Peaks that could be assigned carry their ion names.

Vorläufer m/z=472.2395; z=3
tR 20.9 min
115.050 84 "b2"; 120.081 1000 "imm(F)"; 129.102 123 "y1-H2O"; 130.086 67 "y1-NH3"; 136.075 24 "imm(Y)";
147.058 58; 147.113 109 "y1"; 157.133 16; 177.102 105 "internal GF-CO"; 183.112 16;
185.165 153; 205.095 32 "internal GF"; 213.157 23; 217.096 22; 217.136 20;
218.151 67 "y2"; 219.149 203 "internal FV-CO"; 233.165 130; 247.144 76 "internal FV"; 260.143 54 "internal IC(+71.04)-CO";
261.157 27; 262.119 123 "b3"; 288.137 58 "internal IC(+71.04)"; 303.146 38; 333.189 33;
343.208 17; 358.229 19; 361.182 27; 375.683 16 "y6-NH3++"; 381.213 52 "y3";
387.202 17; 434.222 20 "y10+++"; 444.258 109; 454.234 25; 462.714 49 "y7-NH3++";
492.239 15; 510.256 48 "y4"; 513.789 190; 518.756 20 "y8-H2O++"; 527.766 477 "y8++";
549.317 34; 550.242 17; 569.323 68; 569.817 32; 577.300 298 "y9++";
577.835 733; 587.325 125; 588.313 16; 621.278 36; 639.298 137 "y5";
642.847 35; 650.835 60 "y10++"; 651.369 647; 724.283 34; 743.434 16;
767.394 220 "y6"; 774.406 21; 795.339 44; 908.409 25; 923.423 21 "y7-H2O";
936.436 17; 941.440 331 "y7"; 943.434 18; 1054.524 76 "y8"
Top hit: GGFVIC(+71.04)KEEYAK
ID confidence: 90%
Mods: propionamide on C6
Formula: C64H99N15O19S
Monoisotopic mass: 1413.6962 Da
Precursor mass error: +0.3 ppm
Matched intensity: 58%
Protein match: Serine hydroxymethyltransferase (glyA, B2UM06)
Protein positions: 382-393
Species: Akkermansia muciniphila
Observed mass: 1413.697 Da
Residues whose order the peaks leave open: none

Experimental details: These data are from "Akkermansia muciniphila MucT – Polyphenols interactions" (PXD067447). The specimen is from Akkermansia muciniphila ATCC BAA-835. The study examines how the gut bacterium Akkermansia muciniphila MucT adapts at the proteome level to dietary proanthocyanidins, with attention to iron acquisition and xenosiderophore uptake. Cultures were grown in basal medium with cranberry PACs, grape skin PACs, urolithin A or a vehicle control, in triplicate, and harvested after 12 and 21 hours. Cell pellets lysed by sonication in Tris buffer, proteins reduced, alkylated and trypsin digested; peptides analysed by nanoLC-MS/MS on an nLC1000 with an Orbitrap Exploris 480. The sample: strain: MucT (ATCC BAA-835); material: cells; medium: basal medium; treatment: vehicle control; time: 12 h. Protein digestion was performed with trypsin. Spectra were recorded on Orbitrap Exploris 480 using HCD fragmentation.